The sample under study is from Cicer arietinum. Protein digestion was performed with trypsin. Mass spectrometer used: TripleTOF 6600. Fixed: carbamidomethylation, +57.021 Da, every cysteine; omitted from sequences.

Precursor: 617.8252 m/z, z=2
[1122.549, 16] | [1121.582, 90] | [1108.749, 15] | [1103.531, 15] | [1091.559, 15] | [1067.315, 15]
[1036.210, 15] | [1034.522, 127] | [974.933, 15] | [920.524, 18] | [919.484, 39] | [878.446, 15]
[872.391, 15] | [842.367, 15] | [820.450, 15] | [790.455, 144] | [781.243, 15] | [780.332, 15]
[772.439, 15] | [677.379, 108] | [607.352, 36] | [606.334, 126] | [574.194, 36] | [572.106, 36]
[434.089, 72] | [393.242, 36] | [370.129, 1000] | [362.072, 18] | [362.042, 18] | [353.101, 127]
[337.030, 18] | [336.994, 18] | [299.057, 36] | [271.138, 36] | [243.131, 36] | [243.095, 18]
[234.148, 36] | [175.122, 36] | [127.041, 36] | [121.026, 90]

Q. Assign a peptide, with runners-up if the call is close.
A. LSDELAGNLFR, probability 0.99

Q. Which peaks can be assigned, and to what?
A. 175.122 [y1] | 606.334 [y5] | 677.379 [y6] | 790.455 [y7] | 919.484 [y8] | 1034.522 [y9] | 1103.531 [y10-H2O]

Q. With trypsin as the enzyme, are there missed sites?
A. None were missed.

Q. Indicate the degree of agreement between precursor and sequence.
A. theoretical_mz=617.8250; error=+0.4 ppm.

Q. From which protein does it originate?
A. Protein TIC110, chloroplastic (LOC101513329, A0A1S2XKI0), residues 312 to 322.